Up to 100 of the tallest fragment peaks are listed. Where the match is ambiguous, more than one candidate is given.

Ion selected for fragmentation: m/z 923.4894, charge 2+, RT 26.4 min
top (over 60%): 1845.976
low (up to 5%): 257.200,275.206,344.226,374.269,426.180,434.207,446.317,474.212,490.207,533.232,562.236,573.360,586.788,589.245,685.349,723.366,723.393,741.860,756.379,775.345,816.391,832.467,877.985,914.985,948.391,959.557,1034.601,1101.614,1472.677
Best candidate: LASEC[+57.0215]LAAAKEEGAAVKK
Probability correct: 0.90
Explained intensity: 12% | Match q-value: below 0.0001 | Organism: Flavobacterium johnsoniae | Neutral mass: 1844.964 Da
Fragment ions:
- y2, 275.206
- y3, 374.269
- y6, 573.360
- y14++, 723.393
- b8, 816.391
- precursor-NH3++, 914.985
- y9, 959.557
- y11, 1101.614
- b15, 1472.677

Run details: The biological material was derived from Flavobacterium johnsoniae. Proteins were subjected to digestion with trypsin. The mass spectrometer was timsTOF Pro.